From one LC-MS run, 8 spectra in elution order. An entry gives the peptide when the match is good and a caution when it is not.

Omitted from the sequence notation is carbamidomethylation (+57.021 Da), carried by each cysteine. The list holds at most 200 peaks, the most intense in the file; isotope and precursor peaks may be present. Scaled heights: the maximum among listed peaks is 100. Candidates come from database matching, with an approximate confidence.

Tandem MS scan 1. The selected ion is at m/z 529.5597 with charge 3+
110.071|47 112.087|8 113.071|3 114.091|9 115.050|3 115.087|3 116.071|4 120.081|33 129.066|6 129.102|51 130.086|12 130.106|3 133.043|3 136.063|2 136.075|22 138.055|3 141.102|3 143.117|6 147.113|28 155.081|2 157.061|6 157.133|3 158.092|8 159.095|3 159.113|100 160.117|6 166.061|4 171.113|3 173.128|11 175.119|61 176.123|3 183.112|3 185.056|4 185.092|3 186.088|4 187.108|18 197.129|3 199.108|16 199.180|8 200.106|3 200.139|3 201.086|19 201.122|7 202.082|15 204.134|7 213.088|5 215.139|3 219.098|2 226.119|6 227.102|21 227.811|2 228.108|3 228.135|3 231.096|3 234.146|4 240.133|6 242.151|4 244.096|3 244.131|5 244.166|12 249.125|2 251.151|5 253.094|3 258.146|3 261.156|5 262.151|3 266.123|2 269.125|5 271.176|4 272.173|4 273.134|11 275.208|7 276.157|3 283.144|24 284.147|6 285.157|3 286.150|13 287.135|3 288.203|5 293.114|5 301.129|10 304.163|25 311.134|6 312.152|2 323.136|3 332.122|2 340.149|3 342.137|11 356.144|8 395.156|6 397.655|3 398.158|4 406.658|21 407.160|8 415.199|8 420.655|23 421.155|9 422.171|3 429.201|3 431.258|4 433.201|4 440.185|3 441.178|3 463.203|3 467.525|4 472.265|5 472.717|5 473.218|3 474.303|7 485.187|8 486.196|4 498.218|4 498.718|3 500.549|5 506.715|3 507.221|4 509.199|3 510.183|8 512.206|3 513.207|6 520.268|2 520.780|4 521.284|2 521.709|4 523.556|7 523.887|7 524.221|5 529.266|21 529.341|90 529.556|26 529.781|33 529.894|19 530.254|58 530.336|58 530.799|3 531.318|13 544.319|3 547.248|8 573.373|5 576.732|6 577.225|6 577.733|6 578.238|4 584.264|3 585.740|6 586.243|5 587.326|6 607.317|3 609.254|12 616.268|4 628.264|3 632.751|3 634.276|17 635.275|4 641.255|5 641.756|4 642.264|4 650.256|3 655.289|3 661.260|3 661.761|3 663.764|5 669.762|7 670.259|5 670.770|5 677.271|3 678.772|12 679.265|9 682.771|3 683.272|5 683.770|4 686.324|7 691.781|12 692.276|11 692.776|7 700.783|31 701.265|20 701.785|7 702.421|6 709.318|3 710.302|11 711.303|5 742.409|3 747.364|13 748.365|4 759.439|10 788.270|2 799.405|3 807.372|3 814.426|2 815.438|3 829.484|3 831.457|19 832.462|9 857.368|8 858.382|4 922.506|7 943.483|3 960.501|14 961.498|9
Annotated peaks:
175.119 → y1
304.163 → y2
433.201 → y3
547.248 → y4
634.276 → y5
747.364 → y6
521.709 → y9^2
585.740 → y10^2
650.256 → y11^2
700.783 → y12^2
467.525 → y12^3
500.549 → y13^3
187.108 → b2
158.092 → y1-NH3
286.150 → y2-H2O
287.135 → y2-NH3
415.199 → y3-H2O
616.268 → y5-H2O
513.207 → y9-NH3^2
576.732 → y10-H2O^2
577.225 → y10-NH3^2
641.255 → y11-H2O^2
691.781 → y12-H2O^2
584.264 → b6-H2O
655.289 → b7-H2O
159.113 → a2
523.556 → prec-H2O^3
529.556 → prec^3
112.087 → imm R-NH3
160.117 → a2+i
176.123 → y1+i
523.887 → prec-H2O^3+i
524.221 → prec-H2O^3+2i
529.894 → prec^3+i
577.733 → y10-NH3^2+i
578.238 → y10-NH3^2+2i
586.243 → y10^2+i
635.275 → y5+i
641.756 → y11-H2O^2+i
692.276 → y12-H2O^2+i
692.776 → y12-H2O^2+2i
748.365 → y6+i
Rank 1: SVTEQGAELSNEER and a potassium ion in place of a proton (+37.956 Da), position not fixed by the fragments
Confidence in the match: strong

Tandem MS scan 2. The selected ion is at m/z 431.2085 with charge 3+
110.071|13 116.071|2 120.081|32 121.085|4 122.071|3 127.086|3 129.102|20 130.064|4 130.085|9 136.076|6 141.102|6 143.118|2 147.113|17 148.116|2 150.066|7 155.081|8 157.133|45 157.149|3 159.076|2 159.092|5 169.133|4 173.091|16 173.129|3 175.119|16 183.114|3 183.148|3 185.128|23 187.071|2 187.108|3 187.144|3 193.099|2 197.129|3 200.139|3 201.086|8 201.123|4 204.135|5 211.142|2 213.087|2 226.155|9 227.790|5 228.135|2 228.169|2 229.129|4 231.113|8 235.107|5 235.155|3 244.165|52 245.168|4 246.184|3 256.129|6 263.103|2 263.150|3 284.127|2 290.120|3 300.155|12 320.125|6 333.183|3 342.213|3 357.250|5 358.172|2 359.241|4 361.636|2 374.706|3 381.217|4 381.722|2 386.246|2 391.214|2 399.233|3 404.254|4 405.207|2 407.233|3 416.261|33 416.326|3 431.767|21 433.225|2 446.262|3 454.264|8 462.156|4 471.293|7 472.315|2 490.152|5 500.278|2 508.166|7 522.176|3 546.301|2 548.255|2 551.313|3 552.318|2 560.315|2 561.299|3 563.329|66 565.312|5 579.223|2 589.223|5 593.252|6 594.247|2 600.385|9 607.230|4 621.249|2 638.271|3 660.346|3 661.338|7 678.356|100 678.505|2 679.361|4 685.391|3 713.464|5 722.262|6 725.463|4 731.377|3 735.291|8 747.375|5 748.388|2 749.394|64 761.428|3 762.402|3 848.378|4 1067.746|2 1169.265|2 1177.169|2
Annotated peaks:
147.113 → y1
244.165 → y2
357.250 → y3
471.293 → y4
685.391 → y6
201.086 → b2
508.166 → b5
607.230 → b6
722.262 → b7
129.102 → y1-H2O
130.085 → y1-NH3
226.155 → y2-H2O
454.264 → y4-NH3
490.152 → b5-H2O
589.223 → b6-H2O
173.091 → a2
148.116 → y1+i
245.168 → y2+i
Rank 1: AEGPEVDVNLPK with an aluminium ion in place of three protons (+23.958 Da) (unlocalised)
Confidence in the match: strong

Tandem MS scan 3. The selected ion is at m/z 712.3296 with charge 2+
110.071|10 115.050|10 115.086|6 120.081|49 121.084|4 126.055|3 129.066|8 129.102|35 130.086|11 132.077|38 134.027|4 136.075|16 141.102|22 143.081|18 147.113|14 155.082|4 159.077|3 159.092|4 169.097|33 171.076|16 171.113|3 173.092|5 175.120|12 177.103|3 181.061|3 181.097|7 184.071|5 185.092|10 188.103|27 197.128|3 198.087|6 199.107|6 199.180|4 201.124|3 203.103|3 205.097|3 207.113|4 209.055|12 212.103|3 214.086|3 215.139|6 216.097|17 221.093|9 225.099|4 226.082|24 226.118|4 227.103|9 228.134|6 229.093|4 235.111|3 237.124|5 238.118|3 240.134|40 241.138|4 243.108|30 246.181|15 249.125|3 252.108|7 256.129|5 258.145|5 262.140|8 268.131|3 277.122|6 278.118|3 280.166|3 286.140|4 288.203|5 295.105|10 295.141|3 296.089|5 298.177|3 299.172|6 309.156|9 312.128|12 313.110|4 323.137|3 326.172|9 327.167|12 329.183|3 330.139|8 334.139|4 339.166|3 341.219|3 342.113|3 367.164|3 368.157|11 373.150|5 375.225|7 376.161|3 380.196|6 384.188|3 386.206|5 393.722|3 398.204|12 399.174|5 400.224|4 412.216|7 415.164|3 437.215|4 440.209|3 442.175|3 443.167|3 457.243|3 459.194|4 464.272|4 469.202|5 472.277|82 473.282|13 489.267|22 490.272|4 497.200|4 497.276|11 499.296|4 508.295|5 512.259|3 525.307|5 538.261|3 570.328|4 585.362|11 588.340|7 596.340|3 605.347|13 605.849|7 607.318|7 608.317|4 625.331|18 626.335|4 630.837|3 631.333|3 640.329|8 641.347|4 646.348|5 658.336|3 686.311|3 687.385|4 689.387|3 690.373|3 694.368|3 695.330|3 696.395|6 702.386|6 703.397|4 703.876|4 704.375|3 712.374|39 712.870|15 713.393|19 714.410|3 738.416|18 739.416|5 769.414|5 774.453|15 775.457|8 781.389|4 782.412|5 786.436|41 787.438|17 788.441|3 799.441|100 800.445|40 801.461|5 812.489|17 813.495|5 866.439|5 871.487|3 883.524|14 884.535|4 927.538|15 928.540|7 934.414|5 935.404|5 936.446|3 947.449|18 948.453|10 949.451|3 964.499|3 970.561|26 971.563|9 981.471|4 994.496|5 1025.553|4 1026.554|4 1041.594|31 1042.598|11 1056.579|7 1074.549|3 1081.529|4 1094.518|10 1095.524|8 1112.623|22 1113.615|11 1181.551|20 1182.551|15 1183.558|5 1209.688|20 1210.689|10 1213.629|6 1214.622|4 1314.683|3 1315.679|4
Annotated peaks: no ion series assigned
Rank 1: not identified

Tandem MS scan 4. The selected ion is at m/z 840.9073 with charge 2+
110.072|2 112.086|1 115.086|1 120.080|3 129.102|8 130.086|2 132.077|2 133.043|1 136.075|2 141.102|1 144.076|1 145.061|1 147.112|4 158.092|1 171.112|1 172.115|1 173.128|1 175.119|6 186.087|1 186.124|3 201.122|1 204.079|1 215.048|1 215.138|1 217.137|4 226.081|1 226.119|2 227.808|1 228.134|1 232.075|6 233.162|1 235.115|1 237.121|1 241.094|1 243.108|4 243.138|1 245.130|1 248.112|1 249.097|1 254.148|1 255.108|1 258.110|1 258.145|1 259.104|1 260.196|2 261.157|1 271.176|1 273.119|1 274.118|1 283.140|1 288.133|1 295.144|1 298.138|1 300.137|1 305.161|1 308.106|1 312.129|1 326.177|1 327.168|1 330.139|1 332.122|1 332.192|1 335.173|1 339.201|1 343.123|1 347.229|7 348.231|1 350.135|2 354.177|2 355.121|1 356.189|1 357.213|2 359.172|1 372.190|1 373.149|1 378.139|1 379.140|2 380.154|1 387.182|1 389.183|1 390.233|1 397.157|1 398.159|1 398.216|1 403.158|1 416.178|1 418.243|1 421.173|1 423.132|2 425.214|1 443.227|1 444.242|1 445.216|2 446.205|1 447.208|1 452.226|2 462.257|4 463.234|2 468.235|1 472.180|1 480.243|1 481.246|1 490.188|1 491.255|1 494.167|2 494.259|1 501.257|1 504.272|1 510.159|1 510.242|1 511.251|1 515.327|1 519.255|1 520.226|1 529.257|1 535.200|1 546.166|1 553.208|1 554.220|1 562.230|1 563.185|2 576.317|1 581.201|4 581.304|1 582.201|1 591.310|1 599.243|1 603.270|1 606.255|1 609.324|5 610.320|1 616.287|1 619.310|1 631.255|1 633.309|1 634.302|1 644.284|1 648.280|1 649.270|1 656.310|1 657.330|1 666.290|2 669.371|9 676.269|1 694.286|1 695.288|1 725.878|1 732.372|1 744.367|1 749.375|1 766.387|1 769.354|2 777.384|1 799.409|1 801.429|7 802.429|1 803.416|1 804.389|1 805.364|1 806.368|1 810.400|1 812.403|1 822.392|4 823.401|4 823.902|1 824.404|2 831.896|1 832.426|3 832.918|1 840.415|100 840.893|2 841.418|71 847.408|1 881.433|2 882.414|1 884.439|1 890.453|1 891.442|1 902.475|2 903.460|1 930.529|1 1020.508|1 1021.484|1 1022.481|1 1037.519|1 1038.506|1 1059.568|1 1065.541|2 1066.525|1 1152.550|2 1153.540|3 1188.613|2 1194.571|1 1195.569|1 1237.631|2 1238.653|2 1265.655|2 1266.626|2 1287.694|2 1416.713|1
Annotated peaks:
147.112 → y1
335.173 → y3
463.234 → y4
576.317 → y5
801.429 → y7
902.475 → y8
1065.541 → y9
1194.571 → y10
245.130 → b2
359.172 → b3
129.102 → y1-H2O
130.086 → y1-NH3
446.205 → y4-NH3
443.227 → y8-NH3^2
766.387 → y13-H2O^2
599.243 → b5-NH3
217.137 → a2
831.896 → prec-H2O^2
136.075 → imm Y
802.429 → y7+i
1195.569 → y10+i
Rank 1: MINQEYTPQIQGMK
Confidence in the match: strong
Runners-up: DDGKLDFSAVENGSVK, very weak

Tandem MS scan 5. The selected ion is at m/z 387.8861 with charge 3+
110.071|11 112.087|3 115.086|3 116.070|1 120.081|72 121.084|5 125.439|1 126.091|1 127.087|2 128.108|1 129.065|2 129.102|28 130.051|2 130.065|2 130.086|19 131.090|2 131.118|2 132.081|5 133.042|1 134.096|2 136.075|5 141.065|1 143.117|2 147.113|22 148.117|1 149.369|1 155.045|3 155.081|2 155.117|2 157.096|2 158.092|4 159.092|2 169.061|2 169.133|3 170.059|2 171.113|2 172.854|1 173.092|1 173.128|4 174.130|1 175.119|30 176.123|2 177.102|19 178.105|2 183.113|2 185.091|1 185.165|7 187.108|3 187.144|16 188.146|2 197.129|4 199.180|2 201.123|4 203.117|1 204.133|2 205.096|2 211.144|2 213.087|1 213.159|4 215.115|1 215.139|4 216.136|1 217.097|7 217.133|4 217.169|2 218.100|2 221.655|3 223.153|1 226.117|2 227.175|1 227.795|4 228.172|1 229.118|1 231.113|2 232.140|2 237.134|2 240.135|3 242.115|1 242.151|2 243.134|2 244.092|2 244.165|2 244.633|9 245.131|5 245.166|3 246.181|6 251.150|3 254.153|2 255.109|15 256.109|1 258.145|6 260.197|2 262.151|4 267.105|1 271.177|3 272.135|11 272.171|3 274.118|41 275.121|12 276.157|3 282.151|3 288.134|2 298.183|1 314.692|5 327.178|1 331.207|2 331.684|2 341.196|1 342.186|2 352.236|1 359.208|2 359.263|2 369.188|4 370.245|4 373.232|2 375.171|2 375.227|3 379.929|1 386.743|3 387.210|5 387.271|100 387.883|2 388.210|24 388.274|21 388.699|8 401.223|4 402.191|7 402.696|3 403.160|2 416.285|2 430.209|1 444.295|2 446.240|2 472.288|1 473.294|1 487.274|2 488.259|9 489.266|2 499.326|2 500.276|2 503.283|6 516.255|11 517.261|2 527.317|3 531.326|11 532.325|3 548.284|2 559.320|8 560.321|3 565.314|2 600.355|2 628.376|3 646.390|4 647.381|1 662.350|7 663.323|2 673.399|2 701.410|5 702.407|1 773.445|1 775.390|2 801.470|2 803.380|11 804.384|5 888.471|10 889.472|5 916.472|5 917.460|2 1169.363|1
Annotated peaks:
147.113 → y1
246.181 → y2
359.263 → y3
416.285 → y4
499.326 → y5
646.390 → y6
272.135 → b2
369.188 → b3
516.255 → b4
663.323 → b5
803.380 → b7
402.191 → b7^2
916.472 → b8
129.102 → y1-H2O
130.086 → y1-NH3
228.172 → y2-H2O
628.376 → y6-H2O
314.692 → y6-H2O^2
255.109 → b2-NH3
341.196 → a3
488.259 → a4
775.390 → a7
888.471 → a8
387.883 → prec^3
288.134 → int(FT(-18.01)G)
112.087 → imm R-NH3
120.081 → imm F
121.084 → imm F+i
131.090 → y1-NH3+i
148.117 → y1+i
402.696 → b7^2+i
489.266 → a4+i
517.261 → b4+i
804.384 → b7+i
889.472 → a8+i
Rank 1: DRPFFT(-18.01)GLVK
Confidence in the match: strong

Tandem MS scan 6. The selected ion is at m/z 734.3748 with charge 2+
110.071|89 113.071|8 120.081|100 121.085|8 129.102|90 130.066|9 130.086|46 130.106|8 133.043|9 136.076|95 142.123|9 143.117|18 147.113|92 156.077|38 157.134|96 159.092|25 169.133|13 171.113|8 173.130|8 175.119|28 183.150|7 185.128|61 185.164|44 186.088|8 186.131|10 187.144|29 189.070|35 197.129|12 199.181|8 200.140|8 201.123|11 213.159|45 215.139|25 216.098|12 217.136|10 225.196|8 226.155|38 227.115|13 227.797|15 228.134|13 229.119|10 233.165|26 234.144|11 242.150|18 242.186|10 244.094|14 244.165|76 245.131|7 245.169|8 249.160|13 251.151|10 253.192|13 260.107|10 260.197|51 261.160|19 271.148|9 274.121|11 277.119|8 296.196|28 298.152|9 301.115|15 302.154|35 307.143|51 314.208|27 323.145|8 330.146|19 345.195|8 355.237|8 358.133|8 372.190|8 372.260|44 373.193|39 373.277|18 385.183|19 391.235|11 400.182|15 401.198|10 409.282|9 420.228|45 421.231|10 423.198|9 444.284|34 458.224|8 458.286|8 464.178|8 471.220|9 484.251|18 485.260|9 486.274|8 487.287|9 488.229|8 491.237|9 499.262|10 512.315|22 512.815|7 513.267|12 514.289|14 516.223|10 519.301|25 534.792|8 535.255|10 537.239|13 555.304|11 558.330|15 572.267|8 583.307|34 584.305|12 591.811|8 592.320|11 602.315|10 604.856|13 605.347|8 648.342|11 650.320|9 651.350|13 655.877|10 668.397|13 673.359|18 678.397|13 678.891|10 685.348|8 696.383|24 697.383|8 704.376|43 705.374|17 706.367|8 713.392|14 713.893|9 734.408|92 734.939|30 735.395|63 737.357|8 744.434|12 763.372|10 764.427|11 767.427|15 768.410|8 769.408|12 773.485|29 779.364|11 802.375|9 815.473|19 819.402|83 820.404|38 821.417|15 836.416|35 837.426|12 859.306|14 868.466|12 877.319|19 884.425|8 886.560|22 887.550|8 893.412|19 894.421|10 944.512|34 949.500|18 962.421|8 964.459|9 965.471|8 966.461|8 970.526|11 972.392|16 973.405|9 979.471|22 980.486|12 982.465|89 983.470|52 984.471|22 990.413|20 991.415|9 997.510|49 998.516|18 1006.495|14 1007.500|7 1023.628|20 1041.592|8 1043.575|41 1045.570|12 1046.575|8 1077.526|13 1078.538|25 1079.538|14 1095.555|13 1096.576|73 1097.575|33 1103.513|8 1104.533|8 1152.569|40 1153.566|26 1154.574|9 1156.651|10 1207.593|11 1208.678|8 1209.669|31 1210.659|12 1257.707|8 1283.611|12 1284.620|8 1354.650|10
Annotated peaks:
147.113 → y1
307.143 → y2
420.228 → y3
519.301 → y4
704.376 → y6
819.402 → y7
982.465 → y8
1095.555 → y9
1152.569 → y10
1283.611 → y11
185.128 → b2
373.193 → b4
486.274 → b5
129.102 → y1-H2O
130.086 → y1-NH3
802.375 → y7-NH3
157.134 → a2
345.195 → a4
301.115 → int(N(+0.98)GQ)
302.154 → int(LMG)
400.182 → int(N(+0.98)GQV)
464.178 → int(YN(+0.98)GQ)
133.043 → imm C(cam)
136.076 → imm Y
130.106 → y1-H2O+i
186.131 → b2+i
421.231 → y3+i
705.374 → y6+i
820.404 → y7+i
983.470 → y8+i
984.471 → y8+2i
1153.566 → y10+i
1154.574 → y10+2i
1284.620 → y11+i
Rank 1: ALMGLYN(+0.98)GQVLCK
Confidence in the match: very strong

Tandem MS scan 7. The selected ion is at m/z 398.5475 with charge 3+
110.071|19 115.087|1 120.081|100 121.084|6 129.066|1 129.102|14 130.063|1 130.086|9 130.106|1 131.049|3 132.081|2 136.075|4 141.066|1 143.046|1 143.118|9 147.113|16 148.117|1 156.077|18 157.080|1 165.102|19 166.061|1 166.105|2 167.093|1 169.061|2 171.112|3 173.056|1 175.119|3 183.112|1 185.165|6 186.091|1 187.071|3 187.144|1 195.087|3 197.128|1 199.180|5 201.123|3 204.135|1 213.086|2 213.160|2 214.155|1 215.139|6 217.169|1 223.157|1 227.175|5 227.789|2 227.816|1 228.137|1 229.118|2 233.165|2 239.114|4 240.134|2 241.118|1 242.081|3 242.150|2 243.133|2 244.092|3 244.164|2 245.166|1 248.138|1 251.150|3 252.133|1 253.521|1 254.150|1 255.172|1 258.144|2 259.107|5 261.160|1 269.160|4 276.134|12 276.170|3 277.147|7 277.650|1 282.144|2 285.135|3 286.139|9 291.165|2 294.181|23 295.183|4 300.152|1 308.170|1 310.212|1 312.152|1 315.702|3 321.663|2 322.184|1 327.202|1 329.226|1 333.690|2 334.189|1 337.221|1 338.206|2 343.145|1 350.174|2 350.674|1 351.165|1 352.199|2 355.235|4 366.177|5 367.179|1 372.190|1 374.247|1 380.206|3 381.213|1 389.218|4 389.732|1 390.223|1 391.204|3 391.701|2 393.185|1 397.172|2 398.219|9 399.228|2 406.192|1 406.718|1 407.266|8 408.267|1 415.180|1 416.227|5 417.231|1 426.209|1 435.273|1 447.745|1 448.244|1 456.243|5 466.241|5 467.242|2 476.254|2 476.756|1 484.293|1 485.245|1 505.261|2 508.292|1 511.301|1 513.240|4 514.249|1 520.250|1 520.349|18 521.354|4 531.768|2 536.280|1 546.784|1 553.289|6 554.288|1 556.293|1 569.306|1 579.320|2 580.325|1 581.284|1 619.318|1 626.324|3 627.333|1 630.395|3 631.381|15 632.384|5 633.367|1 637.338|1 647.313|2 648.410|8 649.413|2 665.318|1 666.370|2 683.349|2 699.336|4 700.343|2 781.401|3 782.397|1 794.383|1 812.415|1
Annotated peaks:
156.077 → y1
269.160 → y2
416.227 → y3
553.289 → y4
277.147 → y4^2
666.370 → y5
333.690 → y5^2
781.401 → y6
391.204 → y6^2
447.745 → y7^2
476.254 → y8^2
243.133 → b2
300.152 → b3
251.150 → y2-H2O
398.219 → y3-H2O
531.768 → y9-H2O^2
282.144 → b3-H2O
215.139 → a2
286.139 → int(GLD)
366.177 → int(DIH)
415.180 → int(EGLD)
511.301 → int(IHFI)
110.071 → imm H
120.081 → imm F
121.084 → imm F+i
157.080 → y1+i
277.650 → y4^2+i
334.189 → y5^2+i
367.179 → int(DIH)+i
417.231 → y3+i
448.244 → y7^2+i
476.756 → y8^2+i
554.288 → y4+i
Rank 1: IEGLDIHFIH
Confidence in the match: very strong

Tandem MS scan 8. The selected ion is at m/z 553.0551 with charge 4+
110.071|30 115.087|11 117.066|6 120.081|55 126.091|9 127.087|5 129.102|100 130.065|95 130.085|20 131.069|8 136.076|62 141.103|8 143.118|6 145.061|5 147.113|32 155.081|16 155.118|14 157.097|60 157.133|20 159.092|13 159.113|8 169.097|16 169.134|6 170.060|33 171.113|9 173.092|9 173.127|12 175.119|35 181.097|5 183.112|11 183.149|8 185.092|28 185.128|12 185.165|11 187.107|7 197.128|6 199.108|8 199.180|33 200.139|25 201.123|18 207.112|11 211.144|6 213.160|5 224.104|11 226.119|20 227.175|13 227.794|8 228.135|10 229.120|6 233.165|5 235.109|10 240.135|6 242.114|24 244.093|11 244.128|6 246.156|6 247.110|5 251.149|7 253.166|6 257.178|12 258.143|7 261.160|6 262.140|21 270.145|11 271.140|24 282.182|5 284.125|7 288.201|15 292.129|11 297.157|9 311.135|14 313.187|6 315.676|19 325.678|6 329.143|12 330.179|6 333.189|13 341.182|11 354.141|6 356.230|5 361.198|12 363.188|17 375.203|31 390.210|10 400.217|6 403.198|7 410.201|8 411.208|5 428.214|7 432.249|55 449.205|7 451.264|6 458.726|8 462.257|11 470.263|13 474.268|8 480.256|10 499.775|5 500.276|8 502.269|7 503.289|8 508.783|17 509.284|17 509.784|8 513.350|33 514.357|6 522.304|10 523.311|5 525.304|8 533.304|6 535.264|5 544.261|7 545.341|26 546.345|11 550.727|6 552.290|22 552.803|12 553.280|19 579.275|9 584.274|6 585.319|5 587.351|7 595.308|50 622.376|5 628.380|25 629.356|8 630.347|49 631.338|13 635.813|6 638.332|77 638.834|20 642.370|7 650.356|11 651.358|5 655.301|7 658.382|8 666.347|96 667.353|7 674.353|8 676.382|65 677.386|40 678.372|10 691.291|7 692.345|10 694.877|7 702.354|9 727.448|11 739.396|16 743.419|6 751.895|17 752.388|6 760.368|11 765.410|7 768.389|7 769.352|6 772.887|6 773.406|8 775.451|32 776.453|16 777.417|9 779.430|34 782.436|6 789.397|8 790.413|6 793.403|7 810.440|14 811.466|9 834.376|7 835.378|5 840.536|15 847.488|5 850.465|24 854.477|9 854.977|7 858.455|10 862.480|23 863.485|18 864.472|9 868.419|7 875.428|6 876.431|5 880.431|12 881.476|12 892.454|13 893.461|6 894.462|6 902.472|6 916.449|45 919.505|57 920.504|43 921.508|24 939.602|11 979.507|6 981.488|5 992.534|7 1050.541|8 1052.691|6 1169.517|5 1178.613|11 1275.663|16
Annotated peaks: no ion series assigned
Rank 1: not identified

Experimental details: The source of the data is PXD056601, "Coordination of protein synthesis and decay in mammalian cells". Organism of origin: Mus musculus. The proteins were cleaved with trypsin. MS/MS on Orbitrap Exploris 480, fragmentation by HCD.